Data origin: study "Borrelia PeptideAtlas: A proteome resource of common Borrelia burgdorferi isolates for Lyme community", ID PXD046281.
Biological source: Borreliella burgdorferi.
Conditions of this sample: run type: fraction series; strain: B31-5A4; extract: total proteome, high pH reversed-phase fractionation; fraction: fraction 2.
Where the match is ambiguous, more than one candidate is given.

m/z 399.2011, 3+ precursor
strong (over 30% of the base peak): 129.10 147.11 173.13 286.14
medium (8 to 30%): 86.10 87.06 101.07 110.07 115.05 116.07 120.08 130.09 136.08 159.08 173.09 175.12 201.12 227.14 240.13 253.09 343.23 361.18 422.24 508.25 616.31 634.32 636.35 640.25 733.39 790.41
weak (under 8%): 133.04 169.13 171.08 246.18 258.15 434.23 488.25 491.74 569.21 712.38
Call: GGVDHW[Oxidation]NAPVK
Est. probability: 99%
PTMs: oxidation on W6
Theoretical neutral mass: 1194.5782 Da
Precursor mass error: +2.8 ppm
Intensity explained: 32%
Backbone bonds with an ion: 6 of 10
Measured neutral mass: 1194.581 Da
Interpreted peaks:
| m/z | ion |
|---|---|
| 129.10 | y1-18 |
| 147.11 | y1 |
| 130.09 | y1-17 |
| 343.23 | y3 |
| 110.07 | H immonium |
| 361.18 | y9^3 |
| 87.06 | a2 |
| 115.05 | b2 |
| 246.18 | y2 |
| 491.74 | y8^2 |
| 434.23 | y7^2 |